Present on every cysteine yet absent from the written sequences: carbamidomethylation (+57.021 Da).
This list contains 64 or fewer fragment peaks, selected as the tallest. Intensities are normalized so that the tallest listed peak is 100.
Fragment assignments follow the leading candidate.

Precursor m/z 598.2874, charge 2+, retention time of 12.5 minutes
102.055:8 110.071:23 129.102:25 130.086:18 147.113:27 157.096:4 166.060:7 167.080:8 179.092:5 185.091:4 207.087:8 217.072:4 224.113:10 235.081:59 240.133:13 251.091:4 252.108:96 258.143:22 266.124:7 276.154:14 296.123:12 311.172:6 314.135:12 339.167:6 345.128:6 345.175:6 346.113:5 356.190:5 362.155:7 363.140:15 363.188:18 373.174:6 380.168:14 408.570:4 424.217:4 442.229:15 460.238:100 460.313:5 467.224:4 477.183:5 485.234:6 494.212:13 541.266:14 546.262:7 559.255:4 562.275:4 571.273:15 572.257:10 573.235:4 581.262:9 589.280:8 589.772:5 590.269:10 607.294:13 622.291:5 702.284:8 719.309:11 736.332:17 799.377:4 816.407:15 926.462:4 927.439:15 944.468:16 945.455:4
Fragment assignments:
imm E	102.055
imm H	110.071
y1-H2O+	129.102
y1-NH3+	130.086
y1+	147.113
int. PS-CO	157.096
int. PS-H2O	167.080
int. PS	185.091
a2+	224.113
b2-NH3+	235.081
b2+	252.108
y2-H2O+	258.143
int. HQ	266.124
y2+	276.154
int. EPS-H2O	296.123
int. EPS	314.135
y3-H2O+	345.175
int. QNI	356.190
b3-H2O+	362.155
b3-NH3+	363.140
y3+	363.188
b3+	380.168
y4-H2O+	442.229
y4+	460.238
b4-NH3+	477.183
int. QNIE	485.234
b4+	494.212
y9++	541.266
y5-H2O+	571.273
y5-NH3+	572.257
y5+	589.280
precursor-NH3++	589.772
b5-NH3+	590.269
b5+	607.294
b6-NH3+	719.309
b6+	736.332
y7-NH3+	799.377
y7+	816.407
y8-H2O+	926.462
y8-NH3+	927.439
y8+	944.468
Proposed peptide: NHQNIEPSEK (0.99)
Modified residues: none
Intensity explained: 84%
Backbone bonds with an ion: 9 of 9

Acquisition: Recorded for this sample: run type: standard. Frag. method: HCD. Material: synthetic peptides.